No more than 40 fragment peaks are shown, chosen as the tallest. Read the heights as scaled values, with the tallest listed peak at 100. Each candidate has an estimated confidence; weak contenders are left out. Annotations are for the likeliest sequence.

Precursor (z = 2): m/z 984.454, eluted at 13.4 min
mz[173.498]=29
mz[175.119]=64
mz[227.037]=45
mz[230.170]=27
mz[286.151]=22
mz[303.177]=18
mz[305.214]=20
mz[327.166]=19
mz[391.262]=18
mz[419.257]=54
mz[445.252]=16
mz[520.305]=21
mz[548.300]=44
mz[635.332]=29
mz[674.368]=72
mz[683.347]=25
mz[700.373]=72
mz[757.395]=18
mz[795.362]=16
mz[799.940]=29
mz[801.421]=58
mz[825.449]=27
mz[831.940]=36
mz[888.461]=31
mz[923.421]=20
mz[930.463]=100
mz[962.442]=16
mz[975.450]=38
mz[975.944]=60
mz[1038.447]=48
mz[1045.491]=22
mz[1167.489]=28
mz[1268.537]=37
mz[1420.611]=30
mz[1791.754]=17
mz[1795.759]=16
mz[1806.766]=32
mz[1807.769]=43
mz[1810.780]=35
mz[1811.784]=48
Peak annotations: 175.119 is y1 | 303.177 is y2 | 445.252 is y4 | 700.373 is y7 | 801.421 is y8 | 930.463 is y9 | 1045.491 is y10 | 1420.611 is y13 | 419.257 is b1 | 548.300 is b2 | 635.332 is b3 | 795.362 is b4 | 923.421 is b5 | 1038.447 is b6 | 1167.489 is b7 | 1268.537 is b8 | 286.151 is y2-NH3 | 683.347 is y7-NH3 | 391.262 is a1 | 520.305 is a2 | 975.450 is prec-H2O^2 | 975.944 is prec-NH3^2 | 327.166 is internal PSAA | 305.214 is cleaved tag
Assignment: [TMTpro]-NESC[Carbamidomethyl]QDETPSAAAQR
ID confidence: confident, 99%
Chemical formula: C71[13C]7H127N23[15N]2O32S | Monoisotopic mass: 1966.8975 Da | Explained intensity: 63% | Bond coverage: 11 of 14 | Source protein: A-kinase anchor protein 12 (Akap12, Q5QD51) | Position in protein: 1553-1567 | Measured neutral mass: 1966.893 Da | Residues the ladder does not order: P9-A11

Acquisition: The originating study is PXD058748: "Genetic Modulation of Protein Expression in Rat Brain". The sample was prepared from Rattus norvegicus. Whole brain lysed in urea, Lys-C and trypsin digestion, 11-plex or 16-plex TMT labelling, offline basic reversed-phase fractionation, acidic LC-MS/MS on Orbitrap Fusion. Conditions of this sample: material: whole brain. Proteolytic enzyme: trypsin. Precursors were fragmented using HCD; instrument: Orbitrap Fusion.